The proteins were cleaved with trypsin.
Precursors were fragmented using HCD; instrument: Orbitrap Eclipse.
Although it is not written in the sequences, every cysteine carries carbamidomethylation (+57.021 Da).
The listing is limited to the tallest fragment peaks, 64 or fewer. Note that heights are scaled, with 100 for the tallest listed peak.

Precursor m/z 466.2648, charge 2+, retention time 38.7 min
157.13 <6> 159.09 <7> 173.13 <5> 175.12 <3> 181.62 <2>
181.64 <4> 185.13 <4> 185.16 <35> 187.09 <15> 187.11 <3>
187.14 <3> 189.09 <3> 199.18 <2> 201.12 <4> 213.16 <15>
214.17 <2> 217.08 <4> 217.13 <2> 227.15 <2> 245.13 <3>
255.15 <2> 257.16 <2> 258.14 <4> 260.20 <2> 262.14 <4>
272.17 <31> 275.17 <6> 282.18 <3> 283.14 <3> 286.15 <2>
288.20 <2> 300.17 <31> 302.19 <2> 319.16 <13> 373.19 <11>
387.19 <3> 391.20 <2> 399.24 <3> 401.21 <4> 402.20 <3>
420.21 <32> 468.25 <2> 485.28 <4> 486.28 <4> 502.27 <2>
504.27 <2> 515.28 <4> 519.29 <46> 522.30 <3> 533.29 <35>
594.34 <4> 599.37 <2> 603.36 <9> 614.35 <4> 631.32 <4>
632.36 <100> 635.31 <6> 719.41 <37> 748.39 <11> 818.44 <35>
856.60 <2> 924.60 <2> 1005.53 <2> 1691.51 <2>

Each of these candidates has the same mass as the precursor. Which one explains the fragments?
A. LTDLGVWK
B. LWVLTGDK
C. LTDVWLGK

Option: B; peptide: LWVLTGDK. b and y ions that find a matching peak: 1 for A, 8 for B and 1 for C.

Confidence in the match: 99%
Peak assignments: {"imm(W)": 159.09, "internal VL-CO": 185.16, "internal VL": 213.16, "y5-H2O++": 258.14, "y2": 262.14, "a2": 272.17, "internal WV": 286.15, "b2": 300.17, "y3": 319.16, "internal LTGD": 387.19, "b3": 399.24, "y7-NH3++": 401.21, "y4-H2O": 402.20, "y4": 420.21, "y5-H2O": 515.28, "y5": 533.29, "y6-H2O": 614.35, "y6": 632.36, "y7": 818.44}